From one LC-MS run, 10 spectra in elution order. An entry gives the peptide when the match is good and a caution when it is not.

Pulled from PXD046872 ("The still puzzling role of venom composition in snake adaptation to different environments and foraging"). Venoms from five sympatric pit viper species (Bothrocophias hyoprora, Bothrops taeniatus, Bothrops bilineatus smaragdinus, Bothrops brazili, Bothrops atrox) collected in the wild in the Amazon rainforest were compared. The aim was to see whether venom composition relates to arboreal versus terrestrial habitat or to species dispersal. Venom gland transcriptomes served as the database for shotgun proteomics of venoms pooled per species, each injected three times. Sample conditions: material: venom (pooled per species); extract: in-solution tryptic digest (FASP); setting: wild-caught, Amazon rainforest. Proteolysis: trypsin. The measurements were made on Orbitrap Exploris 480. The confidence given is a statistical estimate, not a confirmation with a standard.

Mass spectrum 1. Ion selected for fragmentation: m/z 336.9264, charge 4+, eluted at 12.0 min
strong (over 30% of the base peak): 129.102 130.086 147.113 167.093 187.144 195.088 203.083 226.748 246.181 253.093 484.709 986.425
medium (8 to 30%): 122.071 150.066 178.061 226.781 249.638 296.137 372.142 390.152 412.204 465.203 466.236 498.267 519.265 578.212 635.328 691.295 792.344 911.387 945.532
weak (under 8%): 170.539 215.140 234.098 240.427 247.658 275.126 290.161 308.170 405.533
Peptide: LGHTLGMHHDVK
Confidence: very high
Other possibilities: none
Specificity: one end was not made by the enzyme
Peak assignments: y1 (147.113); y2 (246.181); y4 (498.267); y4++ (249.638); y5 (635.328); y7++ (412.204); y9++ (519.265); b3 (308.170); b6++ (290.161); y1-H2O (129.102); y1-NH3 (130.086); internal-GHT (296.137); internal-HHD (390.152)

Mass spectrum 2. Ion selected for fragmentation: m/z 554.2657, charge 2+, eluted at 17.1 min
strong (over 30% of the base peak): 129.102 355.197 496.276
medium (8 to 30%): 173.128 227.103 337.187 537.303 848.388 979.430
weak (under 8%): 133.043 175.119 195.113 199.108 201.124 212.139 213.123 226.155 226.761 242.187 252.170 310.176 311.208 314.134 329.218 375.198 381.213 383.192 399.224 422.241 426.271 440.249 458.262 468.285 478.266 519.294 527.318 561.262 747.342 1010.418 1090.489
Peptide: KMTWADAER
Confidence: high
Other possibilities: none
Specificity: one end was not made by the enzyme
Peak assignments: y1 (175.119); y3 (375.198); y5 (561.262); y6 (747.342); y7 (848.388); y8 (979.430)

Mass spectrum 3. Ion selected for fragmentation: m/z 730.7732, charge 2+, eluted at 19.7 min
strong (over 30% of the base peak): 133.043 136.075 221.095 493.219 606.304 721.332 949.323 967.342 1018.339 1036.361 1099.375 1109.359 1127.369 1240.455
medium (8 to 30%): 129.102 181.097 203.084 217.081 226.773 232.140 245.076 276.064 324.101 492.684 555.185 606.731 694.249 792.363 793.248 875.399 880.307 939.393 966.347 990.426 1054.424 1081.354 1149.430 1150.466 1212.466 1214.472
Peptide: DEC(cam)DM(ox)ADLC(cam)TGR via the M+2 peak
Confidence: very high
Other possibilities: none
Peak assignments: y2 (232.140); y4 (493.219); y5 (606.304); y6 (721.332); y7 (792.363); y8 (939.393); y9 (1054.424); y10 (1214.472); b2 (245.076); y8-CH4SO (875.399); y9-CH4SO (990.426); y10-CH4SO (1150.466); a2 (217.081); immonium C(cam) (133.043)

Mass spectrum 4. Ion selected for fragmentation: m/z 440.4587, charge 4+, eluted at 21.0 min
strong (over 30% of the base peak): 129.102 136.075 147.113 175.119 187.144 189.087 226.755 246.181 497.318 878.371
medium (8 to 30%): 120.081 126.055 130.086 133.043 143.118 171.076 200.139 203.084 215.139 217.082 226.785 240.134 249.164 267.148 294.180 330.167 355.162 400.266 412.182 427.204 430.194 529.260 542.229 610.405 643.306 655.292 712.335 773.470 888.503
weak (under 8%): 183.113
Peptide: M(ox)AHELGYNLGIDHDR via the M+2 peak
Confidence: moderate
Other possibilities: none
Peak assignments: y1 (175.119); y3 (427.204); y4 (542.229); y6 (712.335); b6 (655.292); immonium Y (136.075)

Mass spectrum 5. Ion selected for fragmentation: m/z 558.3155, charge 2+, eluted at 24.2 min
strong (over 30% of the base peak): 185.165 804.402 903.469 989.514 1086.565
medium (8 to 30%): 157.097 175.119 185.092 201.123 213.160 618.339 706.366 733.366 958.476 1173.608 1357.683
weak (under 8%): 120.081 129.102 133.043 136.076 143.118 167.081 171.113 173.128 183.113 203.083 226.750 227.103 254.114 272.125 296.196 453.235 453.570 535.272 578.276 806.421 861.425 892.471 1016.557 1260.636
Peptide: VIVADNVMVR
Confidence: very high
Other possibilities: none
Specificity: one end was not made by the enzyme
Peak assignments: y1 (175.119); y5 (618.339); y6 (733.366); y7 (804.402); y8 (903.469); y9 (1016.557); b2 (213.160); a2 (185.165)

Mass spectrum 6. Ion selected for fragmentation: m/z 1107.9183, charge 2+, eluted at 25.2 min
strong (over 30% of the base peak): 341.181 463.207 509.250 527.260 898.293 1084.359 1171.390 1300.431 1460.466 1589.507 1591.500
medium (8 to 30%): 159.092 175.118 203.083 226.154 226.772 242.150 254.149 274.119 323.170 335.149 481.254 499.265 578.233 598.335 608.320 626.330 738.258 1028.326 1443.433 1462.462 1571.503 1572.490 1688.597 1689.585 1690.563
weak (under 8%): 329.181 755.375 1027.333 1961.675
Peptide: LHSWVEC(cam)ESGEC(cam)C(cam)DQC(cam)R via the M+3 peak
Confidence: very high
Other possibilities: none
Peak assignments: y1 (175.118); y2 (335.149); y3 (463.207); y4 (578.233); y5 (738.258); y6 (898.293); y7 (1027.333); y8 (1084.359); y9 (1171.390); y10 (1300.431); y11 (1460.466); y12 (1589.507); y15 (1961.675); y11-NH3 (1443.433); y12-H2O (1571.503); y12-NH3 (1572.490); internal-SW (274.119); immonium W (159.092)

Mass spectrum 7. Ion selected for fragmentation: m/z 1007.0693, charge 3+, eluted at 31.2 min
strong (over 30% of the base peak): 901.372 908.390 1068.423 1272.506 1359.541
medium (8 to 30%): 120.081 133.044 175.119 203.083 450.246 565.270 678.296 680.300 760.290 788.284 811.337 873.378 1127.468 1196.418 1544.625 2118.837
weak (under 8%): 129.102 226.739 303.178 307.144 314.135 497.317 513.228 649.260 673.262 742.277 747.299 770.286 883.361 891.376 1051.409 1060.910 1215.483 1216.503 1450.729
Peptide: T(-h2o)AKDDC(cam)DLPESC(cam)TGQSGFC(cam)PMDDFQR
Confidence: moderate
Other possibilities: TAKD(-h2o)DC(cam)DLPESC(cam)TGQSGFC(cam)PMDDFQR - very low; TAKDD(-h2o)C(cam)DLPESC(cam)TGQSGFC(cam)PMDDFQR - very low
The fragments leave the site open.
Peak assignments, taking the likeliest candidate: y1 (175.119); y2 (303.178); y3 (450.246); y4 (565.270); y5 (680.300); y6 (811.337); y7 (908.390); y8 (1068.423); y9 (1215.483); y10 (1272.506); y11 (1359.541); y13 (1544.625); y18 (2118.837); b5 (513.228); b6 (673.262); b7 (788.284); b8 (901.372); b10 (1127.468); y7-NH3 (891.376); y8-NH3 (1051.409); b7-H2O (770.286); b8-H2O (883.361); a7 (760.290); a8 (873.378); internal-PES (314.135); immonium F (120.081); immonium C(cam) (133.044)

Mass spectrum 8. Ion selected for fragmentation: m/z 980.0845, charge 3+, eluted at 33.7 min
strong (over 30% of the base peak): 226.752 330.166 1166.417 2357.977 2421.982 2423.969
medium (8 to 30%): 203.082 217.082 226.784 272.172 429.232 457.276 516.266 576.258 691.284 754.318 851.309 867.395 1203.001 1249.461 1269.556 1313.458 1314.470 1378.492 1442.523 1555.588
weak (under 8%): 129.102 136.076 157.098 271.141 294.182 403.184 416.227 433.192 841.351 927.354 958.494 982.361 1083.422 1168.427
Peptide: TDIVSPPVC(cam)GNELLEM(ox)GEEC(cam)DC(cam)GSPR via the M+1 peak
Confidence: very high
Other possibilities: none
Peak assignments: y2 (272.172); y4 (416.227); y5 (576.258); y6 (691.284); y7 (851.309); y10 (1166.417); y11 (1313.458); y12 (1442.523); y13 (1555.588); y21 (2421.982); b2 (217.082); b3 (330.166); b4 (429.232); b5 (516.266); y11-CH4SO (1249.461); y12-CH4SO (1378.492); y21-CH4SO (2357.977); internal-PPV (294.182); y11 M+1 (1314.470)

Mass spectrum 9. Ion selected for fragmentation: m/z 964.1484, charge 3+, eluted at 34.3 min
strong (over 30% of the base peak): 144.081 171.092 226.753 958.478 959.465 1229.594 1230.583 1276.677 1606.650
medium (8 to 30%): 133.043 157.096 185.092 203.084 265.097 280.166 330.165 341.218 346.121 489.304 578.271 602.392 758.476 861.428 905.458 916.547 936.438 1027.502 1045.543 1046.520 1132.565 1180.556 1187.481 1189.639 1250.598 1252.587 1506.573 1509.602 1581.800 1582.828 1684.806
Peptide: LDSPVSNSEHIAPLSLPSSPPSVGSVC(cam)R via the M+1 peak
Confidence: low
Other possibilities: LDSPVSN(deam)SEHIAPLSLPSSPPSVGSVC(cam)R - very low
A deamidated peptide is hard to tell from a heavier isotope of the unmodified one.
Peak assignments, taking the likeliest candidate: y5 (578.271); y8 (861.428); y9 (958.478); y12 (1229.594); y20++ (1045.543); b12 (1250.598); y6-H2O++ (330.165); y10-H2O (1027.502); immonium C(cam) (133.043)

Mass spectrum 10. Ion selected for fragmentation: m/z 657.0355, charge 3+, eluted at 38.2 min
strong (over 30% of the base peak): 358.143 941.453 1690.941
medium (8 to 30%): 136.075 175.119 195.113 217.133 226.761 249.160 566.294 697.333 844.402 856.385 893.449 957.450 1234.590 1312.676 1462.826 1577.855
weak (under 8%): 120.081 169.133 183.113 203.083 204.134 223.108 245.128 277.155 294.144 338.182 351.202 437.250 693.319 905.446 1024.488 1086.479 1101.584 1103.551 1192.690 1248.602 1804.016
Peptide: YLIDNRPPC(cam)ILNIPLR via the M+2 peak
Confidence: low
Other possibilities: none
Peak assignments: y1 (175.119); y10 (1192.690); y12 (1462.826); y13 (1577.855); y14 (1690.941); y15 (1804.016); b2 (277.155); a2 (249.160); immonium Y (136.075)